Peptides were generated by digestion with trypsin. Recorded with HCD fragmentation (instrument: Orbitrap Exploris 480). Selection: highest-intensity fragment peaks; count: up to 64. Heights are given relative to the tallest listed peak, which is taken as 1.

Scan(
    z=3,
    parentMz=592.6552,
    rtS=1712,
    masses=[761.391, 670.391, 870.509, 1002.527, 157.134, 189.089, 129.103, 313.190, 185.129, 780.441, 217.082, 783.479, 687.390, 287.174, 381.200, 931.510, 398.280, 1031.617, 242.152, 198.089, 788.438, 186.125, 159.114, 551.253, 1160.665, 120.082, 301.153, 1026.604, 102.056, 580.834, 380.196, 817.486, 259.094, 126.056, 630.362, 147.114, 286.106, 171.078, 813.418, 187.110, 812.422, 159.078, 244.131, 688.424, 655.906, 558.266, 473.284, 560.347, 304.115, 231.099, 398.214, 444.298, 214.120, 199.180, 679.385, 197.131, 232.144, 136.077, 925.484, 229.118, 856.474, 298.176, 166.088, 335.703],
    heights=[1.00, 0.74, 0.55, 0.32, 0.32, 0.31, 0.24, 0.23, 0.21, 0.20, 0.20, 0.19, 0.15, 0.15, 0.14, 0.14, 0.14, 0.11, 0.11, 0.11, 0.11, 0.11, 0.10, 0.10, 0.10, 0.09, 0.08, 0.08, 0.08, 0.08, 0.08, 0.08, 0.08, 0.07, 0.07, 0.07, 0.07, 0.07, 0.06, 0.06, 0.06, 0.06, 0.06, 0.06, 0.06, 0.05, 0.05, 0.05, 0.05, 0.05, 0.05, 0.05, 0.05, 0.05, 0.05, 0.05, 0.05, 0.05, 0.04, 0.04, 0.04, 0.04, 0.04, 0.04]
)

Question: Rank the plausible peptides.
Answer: SESVNVETIEKLTAQK
Confidence: 0.99
Alternatives: -

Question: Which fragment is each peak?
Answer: E immonium (102.056) | y(1)-H2O+ (129.103) | y(1)+ (147.114) | a(2)+ (189.089) | b(2)+ (217.082) | b(3)-H2O+ (286.106) | b(3)+ (304.115) | y(5)+ (560.347) | y(10)++ (580.834) | y(11)++ (630.362) | y(12)++ (687.390) | y(14)++ (780.441) | y(7)+ (817.486) | y(9)+ (1031.617) | y(10)+ (1160.665)

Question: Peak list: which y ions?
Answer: y1, y5, y7, y9, y10, y11, y12 and y14.

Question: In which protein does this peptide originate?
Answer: Aspartate-semialdehyde dehydrogenase (asd, A0A1M6B6U7, Desulfofundulus thermosubterraneus), residues 240 to 255.

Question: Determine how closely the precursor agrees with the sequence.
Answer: The error is +7.0 ppm, given a calculated m/z of 592.6510.